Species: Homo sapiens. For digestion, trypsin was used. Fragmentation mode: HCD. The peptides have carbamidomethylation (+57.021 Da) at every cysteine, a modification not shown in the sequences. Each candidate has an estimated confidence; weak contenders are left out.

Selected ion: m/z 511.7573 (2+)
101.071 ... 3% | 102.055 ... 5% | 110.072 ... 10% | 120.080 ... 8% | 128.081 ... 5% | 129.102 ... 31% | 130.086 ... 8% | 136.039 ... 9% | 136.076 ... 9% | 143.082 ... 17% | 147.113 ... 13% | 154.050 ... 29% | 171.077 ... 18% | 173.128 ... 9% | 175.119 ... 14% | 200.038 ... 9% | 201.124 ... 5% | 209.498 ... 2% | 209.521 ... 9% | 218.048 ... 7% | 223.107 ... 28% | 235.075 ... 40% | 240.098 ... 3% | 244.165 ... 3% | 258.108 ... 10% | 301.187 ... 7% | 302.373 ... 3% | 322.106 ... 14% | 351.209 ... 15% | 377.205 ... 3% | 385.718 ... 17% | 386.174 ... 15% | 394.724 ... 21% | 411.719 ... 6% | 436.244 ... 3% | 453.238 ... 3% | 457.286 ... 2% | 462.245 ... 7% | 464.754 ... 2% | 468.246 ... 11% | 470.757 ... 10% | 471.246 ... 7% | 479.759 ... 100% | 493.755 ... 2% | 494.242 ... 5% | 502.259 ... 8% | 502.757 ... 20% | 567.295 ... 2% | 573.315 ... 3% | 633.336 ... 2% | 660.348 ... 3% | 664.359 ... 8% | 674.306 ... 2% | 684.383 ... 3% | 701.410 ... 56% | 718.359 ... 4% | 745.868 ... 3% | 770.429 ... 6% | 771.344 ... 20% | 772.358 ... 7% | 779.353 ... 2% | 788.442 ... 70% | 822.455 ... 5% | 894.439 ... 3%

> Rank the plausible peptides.
SM[Oxidation]SPFRGPK [0.99]

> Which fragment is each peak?
147.11	y1
244.17	y2
301.19	y3
457.29	y4
701.41	y6
351.21	y6(2+)
788.44	y7
394.72	y7(2+)
468.25	y8(2+)
235.08	b2
322.11	b3
779.35	b7
129.10	y1-18
130.09	y1-17
684.38	y6-17
770.43	y7-18
385.72	y7-18(2+)
436.24	y8-64(2+)
171.08	b2-64
258.11	b3-64
479.76	parent-64(2+)
502.76	parent-18(2+)
120.08	imm(F)

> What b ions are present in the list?
b2, b3 and b7.

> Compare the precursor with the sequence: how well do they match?
Using the theoretical m/z of 511.7580, one obtains an error of -1.4 ppm.

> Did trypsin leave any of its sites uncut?
Yes; the enzyme missed 1, after R6.

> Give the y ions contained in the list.
y1, y2, y3, y4, y6, y7 and y8.